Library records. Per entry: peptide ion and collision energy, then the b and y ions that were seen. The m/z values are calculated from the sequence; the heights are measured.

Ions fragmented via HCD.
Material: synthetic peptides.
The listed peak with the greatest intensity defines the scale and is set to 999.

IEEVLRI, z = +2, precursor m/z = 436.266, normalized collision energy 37
BEGIN PEAKS
(132.102, 220) (y1)
(243.134, 210) (b2)
(288.203, 250) (y2)
(401.287, 200) (y3)
(500.355, 380) (y4)
(629.398, 999) (y5)
(740.430, 120) (b6)
(758.441, 839) (y6)
END PEAKS

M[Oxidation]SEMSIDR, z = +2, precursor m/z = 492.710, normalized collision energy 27
BEGIN PEAKS
(175.119, 180) (y1)
(235.075, 509) (b2)
(290.146, 180) (y2)
(311.155, 40) (y5++)
(364.117, 340) (b3)
(403.230, 220) (y3)
(490.262, 999) (y4)
(495.158, 50) (b4)
(621.302, 919) (y5)
(750.345, 679) (y6)
(837.377, 460) (y7)
END PEAKS

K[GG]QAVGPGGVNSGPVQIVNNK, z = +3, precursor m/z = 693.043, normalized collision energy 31
BEGIN PEAKS
(147.113, 280) (y1)
(261.156, 300) (y2)
(371.204, 270) (b2)
(375.199, 579) (y3)
(376.706, 170) (b7++)
(442.241, 240) (b3)
(454.751, 120) (b9++)
(456.269, 500) (y8++)
(474.267, 649) (y4)
(484.780, 220) (y9++)
(528.296, 100) (y10++)
(541.309, 559) (b4)
(555.289, 240) (b11++)
(585.317, 110) (y11++)
(587.351, 480) (y5)
(598.331, 420) (b5)
(715.410, 619) (y6)
(752.405, 250) (b7)
(768.910, 230) (y16++)
(809.426, 929) (b8)
(814.478, 180) (y7)
(908.495, 559) (b9)
(911.531, 999) (y8)
(968.552, 759) (y9)
(1022.538, 120) (b10)
(1055.584, 480) (y10)
(1169.627, 370) (y11)
END PEAKS

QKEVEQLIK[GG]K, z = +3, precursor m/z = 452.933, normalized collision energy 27
BEGIN PEAKS
(147.113, 110) (y1)
(243.140, 40) (b4++)
(251.671, 50) (y3++)
(307.661, 70) (b5++)
(308.213, 60) (y4++)
(371.690, 70) (b6++)
(386.203, 40) (b3)
(389.251, 589) (y2)
(485.272, 50) (b4)
(502.335, 999) (y3)
(614.314, 160) (b5)
(614.867, 50) (y9++)
(615.419, 589) (y4)
(742.373, 150) (b6)
(855.457, 60) (b7)
(872.520, 50) (y6)
END PEAKS

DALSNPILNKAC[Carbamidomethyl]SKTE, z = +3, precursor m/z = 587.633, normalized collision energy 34
BEGIN PEAKS
(148.060, 220) (y1)
(187.071, 999) (b2)
(249.108, 310) (y2)
(300.155, 340) (b3)
(377.203, 90) (y3)
(387.187, 110) (b4)
(464.235, 90) (y4)
(469.224, 70) (y8++)
(501.230, 10) (b5)
(525.766, 150) (y9++)
(582.308, 100) (y10++)
(624.266, 110) (y5)
(630.834, 959) (y11++)
(649.332, 20) (b12++)
(687.856, 160) (y12++)
(695.303, 120) (y6)
(731.372, 270) (y13++)
(787.914, 100) (y14++)
(823.398, 70) (y7)
(937.441, 150) (y8)
(1050.525, 180) (y9)
(1163.609, 30) (y10)
(1260.662, 20) (y11)
END PEAKS